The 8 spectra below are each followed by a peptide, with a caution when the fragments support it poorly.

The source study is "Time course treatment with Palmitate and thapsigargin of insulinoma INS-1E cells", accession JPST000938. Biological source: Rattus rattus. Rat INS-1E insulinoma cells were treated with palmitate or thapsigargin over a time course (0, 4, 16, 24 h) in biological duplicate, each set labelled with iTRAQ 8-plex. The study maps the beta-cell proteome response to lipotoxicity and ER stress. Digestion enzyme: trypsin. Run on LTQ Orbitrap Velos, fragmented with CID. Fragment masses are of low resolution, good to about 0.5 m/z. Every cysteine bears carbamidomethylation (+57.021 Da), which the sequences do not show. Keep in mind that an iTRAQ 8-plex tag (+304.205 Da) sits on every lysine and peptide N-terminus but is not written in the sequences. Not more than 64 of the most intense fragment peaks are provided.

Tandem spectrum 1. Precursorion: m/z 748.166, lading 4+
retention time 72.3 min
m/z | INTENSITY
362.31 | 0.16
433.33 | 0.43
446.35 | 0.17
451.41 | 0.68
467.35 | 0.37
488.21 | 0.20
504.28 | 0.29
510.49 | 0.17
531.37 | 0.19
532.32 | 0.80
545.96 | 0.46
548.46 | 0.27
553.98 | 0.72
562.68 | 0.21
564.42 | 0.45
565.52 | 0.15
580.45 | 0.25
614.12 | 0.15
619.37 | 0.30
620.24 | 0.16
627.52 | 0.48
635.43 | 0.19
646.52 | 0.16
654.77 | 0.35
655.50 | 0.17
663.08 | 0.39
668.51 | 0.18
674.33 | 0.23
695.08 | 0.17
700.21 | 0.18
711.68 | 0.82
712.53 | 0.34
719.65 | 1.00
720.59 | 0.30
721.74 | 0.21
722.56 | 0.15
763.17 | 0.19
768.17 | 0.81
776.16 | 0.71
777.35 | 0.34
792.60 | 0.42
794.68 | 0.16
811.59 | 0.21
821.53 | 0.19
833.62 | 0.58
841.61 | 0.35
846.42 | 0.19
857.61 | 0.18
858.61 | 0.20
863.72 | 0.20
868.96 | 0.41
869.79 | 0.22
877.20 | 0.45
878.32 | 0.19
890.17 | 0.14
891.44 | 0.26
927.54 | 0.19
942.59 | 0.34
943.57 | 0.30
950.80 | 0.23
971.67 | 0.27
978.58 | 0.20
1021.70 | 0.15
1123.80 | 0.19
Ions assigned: none
Peptide call: unassigned
Observed mass: 2988.635 Da

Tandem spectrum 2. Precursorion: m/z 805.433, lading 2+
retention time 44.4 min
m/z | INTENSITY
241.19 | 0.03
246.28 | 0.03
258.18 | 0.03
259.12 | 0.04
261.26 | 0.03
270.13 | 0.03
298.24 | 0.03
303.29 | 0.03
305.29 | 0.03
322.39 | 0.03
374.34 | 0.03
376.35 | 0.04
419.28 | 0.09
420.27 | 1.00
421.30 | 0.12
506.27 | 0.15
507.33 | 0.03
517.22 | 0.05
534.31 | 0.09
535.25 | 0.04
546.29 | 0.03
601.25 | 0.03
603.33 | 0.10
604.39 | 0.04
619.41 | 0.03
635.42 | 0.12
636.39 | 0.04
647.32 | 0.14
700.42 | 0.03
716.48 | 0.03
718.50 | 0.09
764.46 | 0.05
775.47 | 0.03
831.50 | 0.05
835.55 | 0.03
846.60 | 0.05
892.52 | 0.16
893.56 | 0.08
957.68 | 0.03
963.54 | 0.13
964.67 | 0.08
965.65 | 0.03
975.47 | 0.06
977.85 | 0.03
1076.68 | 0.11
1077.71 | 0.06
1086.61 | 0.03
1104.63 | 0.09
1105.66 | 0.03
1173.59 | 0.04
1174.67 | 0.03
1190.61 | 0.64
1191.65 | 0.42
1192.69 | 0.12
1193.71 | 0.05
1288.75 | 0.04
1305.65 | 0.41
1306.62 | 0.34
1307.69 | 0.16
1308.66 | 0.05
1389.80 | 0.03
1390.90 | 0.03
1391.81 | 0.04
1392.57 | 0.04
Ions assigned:
| m/z | ion |
|---|---|
| 246.28 | y2 |
| 635.42 | y5 |
| 764.46 | y6 |
| 835.55 | y7 |
| 892.52 | y8 |
| 963.54 | y9 |
| 1076.68 | y10 |
| 1190.61 | y11 |
| 420.27 | b1 |
| 534.31 | b2 |
| 647.32 | b3 |
| 718.50 | b4 |
| 775.47 | b5 |
| 846.60 | b6 |
| 975.47 | b7 |
| 1104.63 | b8 |
| 1173.59 | y11-NH3 |
| 517.22 | b2-NH3 |
| 700.42 | b4-H2O |
| 957.68 | b7-H2O |
| 1086.61 | b8-H2O |
| 619.41 | a3 |
| 506.27 | y4 or a2 |
| 421.30 | b1 iso1 |
| 535.25 | b2 iso1 |
| 636.39 | y5 iso1 |
| 893.56 | y8 iso1 |
| 964.67 | y9 iso1 |
| 1077.71 | y10 iso1 |
| 1105.66 | b8 iso1 |
| 1174.67 | y11-NH3 iso1 |
| 1191.65 | y11 iso1 |
Peptide call: N[Deamidated]NLAGAEELFAR (0.55); or NN[Deamidated]LAGAEELFAR (0.35)
Observed mass: 1608.851 Da

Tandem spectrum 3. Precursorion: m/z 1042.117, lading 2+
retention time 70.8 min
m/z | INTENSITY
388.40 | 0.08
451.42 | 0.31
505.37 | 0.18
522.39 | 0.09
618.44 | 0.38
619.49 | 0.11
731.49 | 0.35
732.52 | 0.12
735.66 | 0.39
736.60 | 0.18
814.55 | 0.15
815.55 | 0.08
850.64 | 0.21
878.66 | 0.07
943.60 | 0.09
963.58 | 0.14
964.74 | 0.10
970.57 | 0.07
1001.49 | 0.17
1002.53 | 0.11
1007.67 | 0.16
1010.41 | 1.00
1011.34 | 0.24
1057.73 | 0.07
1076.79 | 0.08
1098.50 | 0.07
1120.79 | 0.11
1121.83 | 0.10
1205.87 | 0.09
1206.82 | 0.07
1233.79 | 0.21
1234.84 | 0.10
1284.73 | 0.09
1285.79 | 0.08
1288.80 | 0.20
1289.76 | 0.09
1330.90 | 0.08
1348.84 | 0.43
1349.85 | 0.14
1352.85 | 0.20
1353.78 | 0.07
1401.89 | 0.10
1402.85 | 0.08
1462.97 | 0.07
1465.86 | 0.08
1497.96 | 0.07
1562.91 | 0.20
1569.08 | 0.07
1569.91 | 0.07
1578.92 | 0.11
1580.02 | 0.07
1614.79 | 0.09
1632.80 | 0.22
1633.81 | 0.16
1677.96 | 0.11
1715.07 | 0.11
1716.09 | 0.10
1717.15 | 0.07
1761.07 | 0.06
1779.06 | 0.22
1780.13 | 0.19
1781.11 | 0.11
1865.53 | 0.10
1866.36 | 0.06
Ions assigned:
| m/z | ion |
|---|---|
| 451.42 | y1 |
| 522.39 | y2 |
| 735.66 | y4 |
| 963.58 | y6 |
| 1076.79 | y7 |
| 1205.87 | y8 |
| 1352.85 | y9 |
| 1465.86 | y10 |
| 1578.92 | y11 |
| 1677.96 | y12 |
| 505.37 | b2 |
| 618.44 | b3 |
| 731.49 | b4 |
| 878.66 | b5 |
| 1007.67 | b6 |
| 1120.79 | b7 |
| 1233.79 | b8 |
| 1348.84 | b9 |
| 1462.97 | b10 |
| 1632.80 | b12 |
| 1330.90 | b9-H2O |
| 850.64 | y5 or a5 |
| 619.49 | b3 iso1 |
| 732.52 | b4 iso1 |
| 736.60 | y4 iso1 |
| 964.74 | y6 iso1 |
| 1121.83 | b7 iso1 |
| 1206.82 | y8 iso1 |
| 1234.84 | b8 iso1 |
| 1349.85 | b9 iso1 |
| 1353.78 | y9 iso1 |
| 1580.02 | y11 iso1 |
| 1633.81 | b12 iso1 |
Peptide call: TVLIM[Oxidation]ELIN[Deamidated]NVAK (0.95)
Observed mass: 2082.219 Da
Order not fixed by the main ion series: none

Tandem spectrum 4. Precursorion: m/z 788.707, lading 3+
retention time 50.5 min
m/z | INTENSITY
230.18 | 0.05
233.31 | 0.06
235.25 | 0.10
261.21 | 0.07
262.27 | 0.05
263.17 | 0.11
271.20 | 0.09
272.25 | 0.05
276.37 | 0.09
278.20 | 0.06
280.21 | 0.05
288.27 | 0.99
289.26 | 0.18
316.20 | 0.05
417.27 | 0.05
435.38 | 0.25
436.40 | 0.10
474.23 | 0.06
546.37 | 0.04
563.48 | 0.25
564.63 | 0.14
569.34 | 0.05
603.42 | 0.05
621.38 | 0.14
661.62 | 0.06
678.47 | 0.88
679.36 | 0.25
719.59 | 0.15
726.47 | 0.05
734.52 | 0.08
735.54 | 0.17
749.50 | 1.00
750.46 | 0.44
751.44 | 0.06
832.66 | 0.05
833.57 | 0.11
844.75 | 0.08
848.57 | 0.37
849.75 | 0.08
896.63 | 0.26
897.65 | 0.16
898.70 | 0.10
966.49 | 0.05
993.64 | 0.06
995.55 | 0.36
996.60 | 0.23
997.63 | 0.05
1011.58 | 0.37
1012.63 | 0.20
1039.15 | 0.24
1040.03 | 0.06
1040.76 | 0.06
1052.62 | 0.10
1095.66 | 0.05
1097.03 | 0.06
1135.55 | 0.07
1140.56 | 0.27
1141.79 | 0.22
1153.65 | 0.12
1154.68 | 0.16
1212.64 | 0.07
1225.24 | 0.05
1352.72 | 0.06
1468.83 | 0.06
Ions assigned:
| m/z | ion |
|---|---|
| 288.27 | y2 |
| 435.38 | y3 |
| 563.48 | y4 |
| 678.47 | y5 |
| 749.50 | y6 |
| 896.63 | y7 |
| 1011.58 | y8 |
| 1140.56 | y9 |
| 719.59 | b4 |
| 832.66 | b5 |
| 995.55 | b6 |
| 1052.62 | b7 |
| 1153.65 | b8 |
| 1468.83 | b11 |
| 1039.15 | b16 2+ |
| 1095.66 | b17 2+ |
| 271.20 | y2-NH3 |
| 546.37 | y4-NH3 |
| 1352.72 | y12-NH3 |
| 1135.55 | b8-H2O |
| 679.36 | y5 iso1 |
| 750.46 | y6 iso1 |
| 897.65 | y7 iso1 |
| 996.60 | b6 iso1 |
| 1012.63 | y8 iso1 |
Peptide call: GQNDLM[Dioxidation]GTAEDFADQFLR (0.85); or other (0.15)
Observed mass: 2363.099 Da
Order not fixed by the main ion series: G1-D4

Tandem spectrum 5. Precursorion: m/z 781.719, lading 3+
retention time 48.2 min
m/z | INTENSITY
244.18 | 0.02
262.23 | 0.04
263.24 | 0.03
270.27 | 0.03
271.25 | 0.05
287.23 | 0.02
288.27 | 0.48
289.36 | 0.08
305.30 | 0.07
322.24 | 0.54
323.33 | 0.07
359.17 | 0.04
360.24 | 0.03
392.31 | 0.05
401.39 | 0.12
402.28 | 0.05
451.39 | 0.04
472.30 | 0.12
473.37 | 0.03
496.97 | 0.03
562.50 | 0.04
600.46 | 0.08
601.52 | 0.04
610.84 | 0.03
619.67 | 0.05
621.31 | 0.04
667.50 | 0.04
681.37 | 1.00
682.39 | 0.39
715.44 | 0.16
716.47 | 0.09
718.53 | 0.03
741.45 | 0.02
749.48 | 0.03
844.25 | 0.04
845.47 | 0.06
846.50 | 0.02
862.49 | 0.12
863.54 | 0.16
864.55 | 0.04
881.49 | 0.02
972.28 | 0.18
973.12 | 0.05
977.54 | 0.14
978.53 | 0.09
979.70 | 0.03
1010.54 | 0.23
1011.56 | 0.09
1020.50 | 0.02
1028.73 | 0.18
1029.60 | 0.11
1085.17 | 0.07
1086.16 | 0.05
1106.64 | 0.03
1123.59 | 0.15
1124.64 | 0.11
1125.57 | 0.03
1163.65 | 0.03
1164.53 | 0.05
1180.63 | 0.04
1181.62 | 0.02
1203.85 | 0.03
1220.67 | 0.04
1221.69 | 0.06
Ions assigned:
| m/z | ion |
|---|---|
| 288.27 | y2 |
| 401.39 | y3 |
| 472.30 | y4 |
| 600.46 | y5 |
| 715.44 | y6 |
| 862.49 | y7 |
| 977.54 | y8 |
| 1106.64 | y9 |
| 1163.65 | y10 |
| 1220.67 | y11 |
| 667.50 | y12 2+ |
| 392.31 | b1 |
| 1010.54 | b7 |
| 1123.59 | b8 |
| 1180.63 | b9 |
| 972.28 | b16 2+ |
| 1028.73 | b17 2+ |
| 1085.17 | b18 2+ |
| 270.27 | y2-H2O |
| 271.25 | y2-NH3 |
| 863.54 | b6 or b14-H2O 2+ |
| 402.28 | y3 iso1 |
| 473.37 | y4 iso1 |
| 601.52 | y5 iso1 |
| 716.47 | y6 iso1 |
| 978.53 | y8 iso1 |
| 1011.56 | b7 iso1 |
| 1124.64 | b8 iso1 |
| 1181.62 | b9 iso1 |
Peptide call: STN[Ammonia-loss]GDTFLGGEDFDQALLR (0.70); or other (0.30)
Observed mass: 2342.135 Da

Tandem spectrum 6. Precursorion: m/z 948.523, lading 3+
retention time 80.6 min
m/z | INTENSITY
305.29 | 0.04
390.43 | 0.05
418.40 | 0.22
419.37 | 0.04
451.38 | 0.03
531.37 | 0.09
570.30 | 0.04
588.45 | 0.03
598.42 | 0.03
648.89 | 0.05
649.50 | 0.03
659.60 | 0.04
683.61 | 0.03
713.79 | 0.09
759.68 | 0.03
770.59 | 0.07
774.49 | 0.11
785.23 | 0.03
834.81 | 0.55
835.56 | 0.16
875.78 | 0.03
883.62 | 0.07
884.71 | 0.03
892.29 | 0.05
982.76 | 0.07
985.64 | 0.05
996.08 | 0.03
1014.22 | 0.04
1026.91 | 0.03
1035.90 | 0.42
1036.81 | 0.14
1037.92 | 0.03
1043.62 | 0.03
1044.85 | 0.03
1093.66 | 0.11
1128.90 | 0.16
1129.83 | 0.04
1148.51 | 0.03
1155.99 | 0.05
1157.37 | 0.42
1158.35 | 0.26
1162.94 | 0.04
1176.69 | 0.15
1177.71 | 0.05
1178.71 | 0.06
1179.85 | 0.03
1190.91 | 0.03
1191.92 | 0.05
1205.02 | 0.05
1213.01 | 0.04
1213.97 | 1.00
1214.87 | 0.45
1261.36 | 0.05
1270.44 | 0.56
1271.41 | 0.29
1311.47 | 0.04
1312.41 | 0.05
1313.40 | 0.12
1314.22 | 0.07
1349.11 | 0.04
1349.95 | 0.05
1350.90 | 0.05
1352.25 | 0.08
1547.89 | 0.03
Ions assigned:
| m/z | ion |
|---|---|
| 683.61 | y7 |
| 770.59 | y8 |
| 883.62 | y9 |
| 982.76 | y10 |
| 598.42 | y12 2+ |
| 648.89 | y13 2+ |
| 713.79 | y14 2+ |
| 834.81 | y16 2+ |
| 892.29 | y17 2+ |
| 1035.90 | y20 2+ |
| 1157.37 | y23 2+ |
| 1213.97 | y24 2+ |
| 418.40 | b1 |
| 531.37 | b2 |
| 588.45 | b3 |
| 659.60 | b4 |
| 875.78 | b6 |
| 1176.69 | b9 |
| 1547.89 | b12 |
| 1043.62 | b8-H2O |
| 390.43 | a1 |
| 774.49 | b5 or b12 2+ |
| 1128.90 | y22 2+ or b19-H2O 2+ |
| 419.37 | b1 iso1 |
| 884.71 | y9 iso1 |
| 1177.71 | b9 iso1 |
Peptide call: ILGADTSVDLEETGRVLSIGD[Dehydrated]GIAR (0.85); or other (0.15)
Observed mass: 2842.547 Da
Order not fixed by the main ion series: S7-V8, L10-E11, G14-R15, I19-R25

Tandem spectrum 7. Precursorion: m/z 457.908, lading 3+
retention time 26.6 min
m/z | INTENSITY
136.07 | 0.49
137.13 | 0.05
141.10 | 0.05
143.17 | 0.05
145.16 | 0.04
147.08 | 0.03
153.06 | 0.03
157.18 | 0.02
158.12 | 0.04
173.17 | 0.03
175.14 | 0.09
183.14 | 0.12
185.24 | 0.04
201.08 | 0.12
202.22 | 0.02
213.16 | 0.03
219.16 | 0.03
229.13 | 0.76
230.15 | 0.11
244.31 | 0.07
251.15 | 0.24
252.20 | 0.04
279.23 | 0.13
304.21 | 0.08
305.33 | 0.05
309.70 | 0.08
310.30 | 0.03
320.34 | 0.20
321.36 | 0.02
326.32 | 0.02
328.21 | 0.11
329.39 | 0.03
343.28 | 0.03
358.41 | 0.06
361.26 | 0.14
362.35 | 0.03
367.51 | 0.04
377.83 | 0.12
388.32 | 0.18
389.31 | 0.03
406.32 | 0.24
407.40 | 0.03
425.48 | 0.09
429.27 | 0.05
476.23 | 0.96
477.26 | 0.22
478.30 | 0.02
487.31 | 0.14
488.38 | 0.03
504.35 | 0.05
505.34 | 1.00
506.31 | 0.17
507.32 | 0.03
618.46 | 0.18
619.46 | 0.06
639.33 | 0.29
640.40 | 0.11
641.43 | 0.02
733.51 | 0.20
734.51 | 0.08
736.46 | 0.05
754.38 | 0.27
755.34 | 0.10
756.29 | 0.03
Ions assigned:
| m/z | ion |
|---|---|
| 175.14 | y1 |
| 304.21 | y2 |
| 361.26 | y3 |
| 476.23 | y4 |
| 639.33 | y5 |
| 320.34 | y5 2+ |
| 754.38 | y6 |
| 377.83 | y6 2+ |
| 406.32 | b1 |
| 505.34 | b2 |
| 618.46 | b3 |
| 733.51 | b4 |
| 157.18 | y1-H2O |
| 158.12 | y1-NH3 |
| 425.48 | y7-H2O 2+ |
| 487.31 | b2-H2O |
| 136.07 | Imm-Y |
| 362.35 | y3 iso1 |
| 407.40 | b1 iso1 |
| 477.26 | y4 iso1 |
| 488.38 | b2-H2O iso1 |
| 619.46 | b3 iso1 |
| 640.40 | y5 iso1 |
| 734.51 | b4 iso1 |
| 755.34 | y6 iso1 |
Peptide call: TVIDYN[Deamidated]GER (0.99)
Observed mass: 1370.702 Da
Order not fixed by the main ion series: none

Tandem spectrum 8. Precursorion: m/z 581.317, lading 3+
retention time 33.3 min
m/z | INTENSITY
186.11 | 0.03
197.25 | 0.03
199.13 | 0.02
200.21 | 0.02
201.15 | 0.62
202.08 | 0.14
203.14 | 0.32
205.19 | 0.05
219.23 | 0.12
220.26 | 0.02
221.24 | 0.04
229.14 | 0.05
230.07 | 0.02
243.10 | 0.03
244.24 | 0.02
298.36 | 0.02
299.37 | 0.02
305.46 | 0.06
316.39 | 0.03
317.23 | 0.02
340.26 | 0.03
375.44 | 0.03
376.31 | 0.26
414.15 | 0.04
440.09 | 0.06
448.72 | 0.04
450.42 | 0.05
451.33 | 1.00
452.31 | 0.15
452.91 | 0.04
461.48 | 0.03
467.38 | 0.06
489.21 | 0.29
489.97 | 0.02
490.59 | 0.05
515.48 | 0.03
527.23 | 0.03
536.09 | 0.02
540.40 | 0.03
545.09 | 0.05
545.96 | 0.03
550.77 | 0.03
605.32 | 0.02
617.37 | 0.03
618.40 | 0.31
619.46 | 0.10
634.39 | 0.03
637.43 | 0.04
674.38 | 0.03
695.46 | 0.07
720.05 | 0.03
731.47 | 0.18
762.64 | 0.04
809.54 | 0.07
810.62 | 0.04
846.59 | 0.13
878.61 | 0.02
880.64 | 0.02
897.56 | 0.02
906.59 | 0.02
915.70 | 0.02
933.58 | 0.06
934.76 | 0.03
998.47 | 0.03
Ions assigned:
| m/z | ion |
|---|---|
| 451.33 | y1 |
| 695.46 | y3 |
| 809.54 | y4 |
| 376.31 | b1 |
| 489.21 | b2 |
| 618.40 | b3 |
| 731.47 | b4 |
| 846.59 | b5 |
| 933.58 | b6 |
| 461.48 | a2 |
| 452.31 | y1 iso1 |
| 619.46 | b3 iso1 |
| 810.62 | y4 iso1 |
| 934.76 | b6 iso1 |
Peptide call: ALELDSNN[Deamidated]EK (0.90); or ALELDSN[Deamidated]NEK (0.10)
Observed mass: 1740.929 Da
Order not fixed by the main ion series: N8-E9